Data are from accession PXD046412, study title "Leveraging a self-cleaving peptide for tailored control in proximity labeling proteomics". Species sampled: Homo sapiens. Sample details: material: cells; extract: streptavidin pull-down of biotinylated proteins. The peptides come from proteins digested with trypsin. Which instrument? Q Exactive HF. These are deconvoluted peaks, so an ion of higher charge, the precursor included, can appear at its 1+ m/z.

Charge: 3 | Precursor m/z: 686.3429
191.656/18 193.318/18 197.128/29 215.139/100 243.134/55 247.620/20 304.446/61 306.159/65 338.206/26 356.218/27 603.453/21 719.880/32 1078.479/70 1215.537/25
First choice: EILLEMIHSIQNSQDMR (0.90)
Modified residues: none | Theoretical neutral mass: 2056.0081 Da | Precursor mass error: -0.6 ppm | Intensity explained: 65% | Source protein: BAG family molecular chaperone regulator 2 (BAG2, O95816) | Residues: 54-70 | Species: Homo sapiens | Neutral mass: 2056.007 Da | Residues the ladder does not order: E1-I2, L4-I7, S9-D15, M16-R17
Assignments:
306.159: y_2 +MR
1078.479: y_9
1215.537: y_10 +H
243.134: b_2 +EI
356.218: b_3 +L
338.206: b_3-H2O
215.139: a_2